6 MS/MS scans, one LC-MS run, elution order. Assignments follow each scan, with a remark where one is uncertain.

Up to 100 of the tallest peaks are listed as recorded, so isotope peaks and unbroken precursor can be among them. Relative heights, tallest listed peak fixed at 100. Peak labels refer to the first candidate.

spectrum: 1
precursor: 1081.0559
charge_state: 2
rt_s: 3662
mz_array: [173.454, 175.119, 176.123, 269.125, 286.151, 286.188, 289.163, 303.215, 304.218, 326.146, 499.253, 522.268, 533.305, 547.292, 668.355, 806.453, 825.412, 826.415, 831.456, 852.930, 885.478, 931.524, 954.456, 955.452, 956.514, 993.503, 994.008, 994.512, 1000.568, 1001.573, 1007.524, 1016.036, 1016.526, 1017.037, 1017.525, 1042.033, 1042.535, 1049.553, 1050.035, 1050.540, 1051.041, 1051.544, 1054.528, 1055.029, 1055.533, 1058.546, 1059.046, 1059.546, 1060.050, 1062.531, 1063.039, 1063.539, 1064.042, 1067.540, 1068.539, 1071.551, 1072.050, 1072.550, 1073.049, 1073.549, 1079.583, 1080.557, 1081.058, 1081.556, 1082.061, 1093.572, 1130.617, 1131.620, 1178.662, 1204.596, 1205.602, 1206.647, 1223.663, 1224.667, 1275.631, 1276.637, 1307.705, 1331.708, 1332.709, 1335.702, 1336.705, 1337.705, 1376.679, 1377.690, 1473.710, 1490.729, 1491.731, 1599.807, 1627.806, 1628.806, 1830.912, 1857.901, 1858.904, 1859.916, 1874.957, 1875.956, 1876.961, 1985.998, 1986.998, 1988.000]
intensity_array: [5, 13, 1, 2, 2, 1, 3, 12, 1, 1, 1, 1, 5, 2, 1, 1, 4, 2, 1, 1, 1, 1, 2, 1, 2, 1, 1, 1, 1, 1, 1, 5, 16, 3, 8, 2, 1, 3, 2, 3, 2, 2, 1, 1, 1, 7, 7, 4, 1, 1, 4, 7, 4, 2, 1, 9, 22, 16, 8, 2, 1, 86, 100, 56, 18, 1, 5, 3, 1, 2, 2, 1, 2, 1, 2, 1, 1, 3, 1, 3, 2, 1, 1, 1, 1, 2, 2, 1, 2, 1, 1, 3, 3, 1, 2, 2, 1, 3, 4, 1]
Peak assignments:
175.119: y1
303.215: y2
533.305: y4
825.412: y6
954.456: y7
1067.540: y8
1204.596: y9
1275.631: y10
1376.679: y11
1490.729: y12
852.930: y14²⁺
1874.957: y16
1016.036: y17²⁺
286.151: b2
885.478: b8
956.514: b9
1093.572: b10
547.292: b10²⁺
1206.647: b11
1335.702: b12
668.355: b12²⁺
1627.806: b14
1857.901: b16
1985.998: b17
993.503: b17²⁺
286.188: y2-NH3
1473.710: y12-NH3
1007.524: y17-NH3²⁺
269.125: b2-NH3
326.146: b3-NH3
1178.662: a11
1307.705: a12
1599.807: a14
1071.551: precursor-H2O²⁺
1072.050: precursor-NH3²⁺
1080.557: precursor²⁺
176.123: y1 iso1
304.218: y2 iso1
826.415: y6 iso1
955.452: y7 iso1
994.008: b17²⁺ iso1
994.512: b17²⁺ iso2
1068.539: y8 iso1
1072.550: precursor-NH3²⁺ iso1
1073.049: precursor-NH3²⁺ iso2
1073.549: precursor-NH3²⁺ iso3
1081.058: precursor²⁺ iso1
1081.556: precursor²⁺ iso2
1082.061: precursor²⁺ iso3
1205.602: y9 iso1
1276.637: y10 iso1
1336.705: b12 iso1
1337.705: b12 iso2
1377.690: y11 iso1
1491.731: y12 iso1
1628.806: b14 iso1
1858.904: b16 iso1
1859.916: b16 iso2
1875.956: y16 iso1
1876.961: y16 iso2
1986.998: b17 iso1
1988.000: b17 iso2
Plausible peptides:
#1 ERGITINTAHIEYETEKR as its M+1 isotope 99%
Cleavages seen: 13 of 17 | Order taken from the database: G3-I4, T5-I6, Y13-E14, T15-E16

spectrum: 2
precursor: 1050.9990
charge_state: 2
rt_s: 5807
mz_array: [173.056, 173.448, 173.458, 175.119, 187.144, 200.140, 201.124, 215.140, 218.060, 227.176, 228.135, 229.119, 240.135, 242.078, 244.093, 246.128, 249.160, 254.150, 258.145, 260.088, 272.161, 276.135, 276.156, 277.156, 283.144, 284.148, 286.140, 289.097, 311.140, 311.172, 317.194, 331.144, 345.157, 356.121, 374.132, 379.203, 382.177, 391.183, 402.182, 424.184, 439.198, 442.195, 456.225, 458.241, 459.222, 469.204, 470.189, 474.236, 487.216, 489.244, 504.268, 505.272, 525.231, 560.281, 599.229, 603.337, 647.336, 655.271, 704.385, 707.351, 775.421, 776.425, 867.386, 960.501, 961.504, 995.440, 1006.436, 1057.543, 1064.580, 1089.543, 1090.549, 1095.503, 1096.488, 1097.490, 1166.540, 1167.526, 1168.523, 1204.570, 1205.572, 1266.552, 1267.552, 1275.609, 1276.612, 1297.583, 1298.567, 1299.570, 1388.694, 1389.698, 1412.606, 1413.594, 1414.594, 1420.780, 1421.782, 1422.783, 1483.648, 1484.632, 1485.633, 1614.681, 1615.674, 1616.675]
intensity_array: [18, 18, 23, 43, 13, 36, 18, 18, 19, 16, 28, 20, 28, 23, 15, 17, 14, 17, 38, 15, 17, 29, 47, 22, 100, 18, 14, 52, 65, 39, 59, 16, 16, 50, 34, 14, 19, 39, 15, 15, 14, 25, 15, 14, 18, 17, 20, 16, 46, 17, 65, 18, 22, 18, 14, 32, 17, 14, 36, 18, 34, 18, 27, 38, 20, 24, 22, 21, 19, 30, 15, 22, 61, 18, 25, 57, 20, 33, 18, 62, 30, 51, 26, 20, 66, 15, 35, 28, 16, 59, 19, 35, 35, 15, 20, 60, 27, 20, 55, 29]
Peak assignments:
276.156: y2
391.183: y3
504.268: y4
603.337: y5
704.385: y6
775.421: y7
960.501: y9
1089.543: y10
1204.570: y11
1275.609: y12
1388.694: y13
311.140: b2
382.177: b3
439.198: b4
599.229: b5
258.145: y2-H2O
283.144: a2
254.150: internal ATV-H2O
272.161: internal ATV
276.135: internal FAG
289.097: internal AGC(+57.02)
331.144: internal GC(+57.02)I
402.182: internal AGC(+57.02)I
458.241: internal C(+57.02)ILA
284.148: a2 iso1
505.272: y4 iso1
776.425: y7 iso1
961.504: y9 iso1
1090.549: y10 iso1
1205.572: y11 iso1
1276.612: y12 iso1
1389.698: y13 iso1
Plausible peptides:
#1 YFAGC(+57.02)ILADEGQATVLDEK as its M+1 isotope 99%
Cleavages seen: 15 of 18 | Order taken from the database: Y1-F2, G11-Q12, E18-K19

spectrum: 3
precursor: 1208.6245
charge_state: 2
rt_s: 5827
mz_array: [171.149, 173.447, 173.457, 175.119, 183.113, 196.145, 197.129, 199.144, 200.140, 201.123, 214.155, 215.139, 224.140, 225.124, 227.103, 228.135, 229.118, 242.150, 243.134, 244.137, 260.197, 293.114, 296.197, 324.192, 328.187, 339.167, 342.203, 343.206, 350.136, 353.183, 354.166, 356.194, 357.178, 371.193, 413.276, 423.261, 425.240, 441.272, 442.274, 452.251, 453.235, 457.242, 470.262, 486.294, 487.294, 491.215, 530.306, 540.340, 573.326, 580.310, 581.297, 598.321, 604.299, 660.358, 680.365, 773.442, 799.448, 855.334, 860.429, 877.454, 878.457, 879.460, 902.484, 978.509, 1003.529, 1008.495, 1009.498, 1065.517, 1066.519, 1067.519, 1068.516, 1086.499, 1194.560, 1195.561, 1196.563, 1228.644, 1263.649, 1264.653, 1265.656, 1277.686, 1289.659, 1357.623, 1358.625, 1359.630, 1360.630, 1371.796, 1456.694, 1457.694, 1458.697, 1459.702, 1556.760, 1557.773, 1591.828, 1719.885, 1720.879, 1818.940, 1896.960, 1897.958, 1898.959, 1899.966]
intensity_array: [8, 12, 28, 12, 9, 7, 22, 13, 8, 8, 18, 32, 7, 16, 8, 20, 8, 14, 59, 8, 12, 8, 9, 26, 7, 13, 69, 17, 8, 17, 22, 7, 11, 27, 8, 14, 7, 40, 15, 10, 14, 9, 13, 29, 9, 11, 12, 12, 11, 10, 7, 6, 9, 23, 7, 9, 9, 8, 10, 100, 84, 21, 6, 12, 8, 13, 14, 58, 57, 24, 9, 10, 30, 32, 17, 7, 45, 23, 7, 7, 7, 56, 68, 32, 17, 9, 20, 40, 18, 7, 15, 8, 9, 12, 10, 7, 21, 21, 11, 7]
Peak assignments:
260.197: y2
486.294: y4
573.326: y5
660.358: y6
773.442: y7
902.484: y8
1003.529: y9
1263.649: y11
1591.828: y14
1719.885: y16
1818.940: y17
242.150: b2
371.193: b3
470.262: b4
598.321: b5
224.140: b2-H2O
225.124: b2-NH3
353.183: b3-H2O
354.166: b3-NH3
452.251: b4-H2O
453.235: b4-NH3
580.310: b5-H2O
581.297: b5-NH3
680.365: b6-NH3
214.155: a2
228.135: internal VGA
324.192: internal IEV-H2O
339.167: internal EVQ-H2O
342.203: internal IEV
356.194: internal QVGA
357.178: internal EVQ
491.215: internal PYTE
604.299: internal PYTEI
343.206: internal IEV iso1
487.294: y4 iso1
1264.653: y11 iso1
1265.656: y11 iso2
1720.879: y16 iso1
Plausible peptides:
#1 QIEVQVGATNLPYTEISSPEIK 90%
Precursor error: -7.8 ppm | Cleavages seen: 14 of 21 | Order taken from the database: Q1-I2, G7-A8, T9-L11, P12-Y13, P19-E20, I21-K22

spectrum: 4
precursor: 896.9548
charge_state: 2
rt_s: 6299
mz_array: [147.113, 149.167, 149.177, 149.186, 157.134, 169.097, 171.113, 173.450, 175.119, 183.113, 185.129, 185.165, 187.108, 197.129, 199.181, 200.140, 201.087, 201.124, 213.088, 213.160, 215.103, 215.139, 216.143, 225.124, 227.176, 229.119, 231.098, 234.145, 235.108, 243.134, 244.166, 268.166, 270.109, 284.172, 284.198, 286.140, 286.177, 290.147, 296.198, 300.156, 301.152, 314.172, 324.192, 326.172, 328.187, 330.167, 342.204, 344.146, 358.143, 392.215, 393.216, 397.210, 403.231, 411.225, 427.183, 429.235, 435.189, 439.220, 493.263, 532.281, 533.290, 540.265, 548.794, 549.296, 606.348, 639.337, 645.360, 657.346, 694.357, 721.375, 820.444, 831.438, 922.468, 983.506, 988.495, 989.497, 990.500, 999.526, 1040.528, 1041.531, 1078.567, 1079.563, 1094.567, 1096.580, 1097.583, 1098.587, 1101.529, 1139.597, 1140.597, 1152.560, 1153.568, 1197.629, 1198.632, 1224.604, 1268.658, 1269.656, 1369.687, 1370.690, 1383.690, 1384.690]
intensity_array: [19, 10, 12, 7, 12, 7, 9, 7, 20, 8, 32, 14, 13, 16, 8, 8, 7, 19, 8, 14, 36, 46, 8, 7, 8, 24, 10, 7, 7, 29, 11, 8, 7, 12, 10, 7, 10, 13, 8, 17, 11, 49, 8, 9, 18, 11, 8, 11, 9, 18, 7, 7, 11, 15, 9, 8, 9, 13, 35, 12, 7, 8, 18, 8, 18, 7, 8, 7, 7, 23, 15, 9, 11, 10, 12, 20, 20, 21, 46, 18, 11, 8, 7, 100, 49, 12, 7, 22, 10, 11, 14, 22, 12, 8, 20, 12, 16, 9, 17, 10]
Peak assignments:
147.113: y1
284.172: y2
988.495: y8
243.134: b2
342.204: b3
225.124: b2-H2O
324.192: b3-H2O
439.220: b4-H2O
215.139: a2
216.143: a2 iso1
989.497: y8 iso1
990.500: y8 iso2
Plausible peptides:
#1 ELVDLAYPMEVTFHK as its M+1 isotope 80%
#2 anything else 20%

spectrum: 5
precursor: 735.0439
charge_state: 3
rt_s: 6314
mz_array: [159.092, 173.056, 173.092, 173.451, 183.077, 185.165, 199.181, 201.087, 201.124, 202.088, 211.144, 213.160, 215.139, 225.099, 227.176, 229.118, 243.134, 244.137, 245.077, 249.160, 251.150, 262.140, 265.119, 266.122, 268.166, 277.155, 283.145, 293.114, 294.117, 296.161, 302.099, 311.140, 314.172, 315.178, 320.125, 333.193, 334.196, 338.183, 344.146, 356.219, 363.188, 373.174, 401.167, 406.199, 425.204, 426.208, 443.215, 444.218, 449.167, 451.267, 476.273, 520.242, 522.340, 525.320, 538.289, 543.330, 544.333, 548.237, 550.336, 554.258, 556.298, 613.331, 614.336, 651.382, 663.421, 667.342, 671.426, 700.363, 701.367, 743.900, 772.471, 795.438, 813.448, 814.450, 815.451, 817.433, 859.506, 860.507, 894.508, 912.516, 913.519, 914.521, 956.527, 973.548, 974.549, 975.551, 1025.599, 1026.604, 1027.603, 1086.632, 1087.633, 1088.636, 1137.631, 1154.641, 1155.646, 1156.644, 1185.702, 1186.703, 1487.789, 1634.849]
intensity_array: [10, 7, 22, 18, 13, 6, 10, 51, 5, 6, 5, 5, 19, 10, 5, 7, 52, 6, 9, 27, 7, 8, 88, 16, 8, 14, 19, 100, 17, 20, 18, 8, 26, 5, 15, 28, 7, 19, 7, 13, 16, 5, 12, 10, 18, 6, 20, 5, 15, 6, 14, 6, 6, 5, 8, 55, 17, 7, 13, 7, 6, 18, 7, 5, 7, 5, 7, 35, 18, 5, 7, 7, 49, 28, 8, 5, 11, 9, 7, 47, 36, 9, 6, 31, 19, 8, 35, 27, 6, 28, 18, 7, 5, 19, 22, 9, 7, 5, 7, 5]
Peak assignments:
333.193: y2
543.330: y4
671.426: y5
772.471: y6
859.506: y7
973.548: y8
1086.632: y9
1185.702: y10
743.900: y13²⁺
817.433: y14²⁺
293.114: b2
406.199: b3
525.320: y4-H2O
956.527: y8-NH3
265.119: a2
302.099: internal GDE
320.125: internal FGD
344.146: internal DEV
401.167: internal GDEV
449.167: internal FGDE
159.092: imm. W
266.122: a2 iso1
294.117: b2 iso1
334.196: y2 iso1
544.333: y4 iso1
860.507: y7 iso1
974.549: y8 iso1
975.551: y8 iso2
1087.633: y9 iso1
1088.636: y9 iso2
1186.703: y10 iso1
Plausible peptides:
#1 YEIYFGDEVINSTKPIWK as its M+1 isotope 99%
Cleavages seen: 12 of 17 | Order taken from the database: Y1-E2, G6-E8, P15-I16, W17-K18

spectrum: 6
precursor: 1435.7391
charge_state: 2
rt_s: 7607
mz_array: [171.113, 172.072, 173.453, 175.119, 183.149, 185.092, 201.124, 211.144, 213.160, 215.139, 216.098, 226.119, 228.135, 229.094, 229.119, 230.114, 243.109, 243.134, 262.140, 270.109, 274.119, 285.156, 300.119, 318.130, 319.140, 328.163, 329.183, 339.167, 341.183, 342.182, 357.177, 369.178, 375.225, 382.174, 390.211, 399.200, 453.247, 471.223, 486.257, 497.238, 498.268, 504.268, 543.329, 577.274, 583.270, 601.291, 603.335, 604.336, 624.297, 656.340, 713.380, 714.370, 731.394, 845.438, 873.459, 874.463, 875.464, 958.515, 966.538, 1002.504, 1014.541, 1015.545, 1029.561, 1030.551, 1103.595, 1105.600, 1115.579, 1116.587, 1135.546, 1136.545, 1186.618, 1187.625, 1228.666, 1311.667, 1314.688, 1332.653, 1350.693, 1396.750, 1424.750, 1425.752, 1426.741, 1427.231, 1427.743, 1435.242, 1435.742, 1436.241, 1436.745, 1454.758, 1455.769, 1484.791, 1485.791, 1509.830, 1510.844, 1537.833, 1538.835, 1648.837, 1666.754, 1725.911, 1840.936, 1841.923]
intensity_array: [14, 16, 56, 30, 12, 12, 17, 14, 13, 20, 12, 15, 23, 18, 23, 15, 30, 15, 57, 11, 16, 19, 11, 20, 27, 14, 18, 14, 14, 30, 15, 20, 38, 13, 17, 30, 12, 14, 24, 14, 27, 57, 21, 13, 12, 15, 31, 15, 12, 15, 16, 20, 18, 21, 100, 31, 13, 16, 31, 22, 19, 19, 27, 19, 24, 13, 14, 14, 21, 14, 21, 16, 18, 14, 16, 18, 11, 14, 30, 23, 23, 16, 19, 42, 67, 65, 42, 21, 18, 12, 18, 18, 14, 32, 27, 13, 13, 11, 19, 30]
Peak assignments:
262.140: y2
375.225: y3
504.268: y4
603.335: y5
731.394: y6
845.438: y7
958.515: y8
1029.561: y9
1332.653: y12
1014.541: y18²⁺
1186.618: y21²⁺
171.113: b2
285.156: b3
399.200: b4
498.268: b5
1311.667: b12
1424.750: b13
1537.833: b14
1725.911: b16
1840.936: b17
486.257: y4-H2O
713.380: y6-H2O
714.370: y6-NH3
382.174: b4-NH3
1396.750: a13
1435.242: precursor²⁺
328.163: internal VNN
339.167: internal QVE-H2O
357.177: internal QVE
471.223: internal NQVE
604.336: y5 iso1
1425.752: b13 iso1
1435.742: precursor²⁺ iso1
1436.241: precursor²⁺ iso2
1436.745: precursor²⁺ iso3
1538.835: b14 iso1
Plausible peptides:
#1 AVNNVNTEIREALLGMDALNQVEIDK as its M+1 isotope 99%
Cleavages seen: 17 of 25 | Order taken from the database: A1-V2, N6-E8, I9-A12, G15-M16, D25-K26

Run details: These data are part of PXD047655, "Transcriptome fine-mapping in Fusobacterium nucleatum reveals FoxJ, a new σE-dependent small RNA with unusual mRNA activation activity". The sample originates from Fusobacterium nucleatum subsp. nucleatum ATCC 23726. Sample details: strain: ATCC 23726; material: cells; genome: NZ_CP028109.1. The protein sample was treated with trypsin for digestion. Note that the data were acquired on Orbitrap Fusion with HCD fragmentation.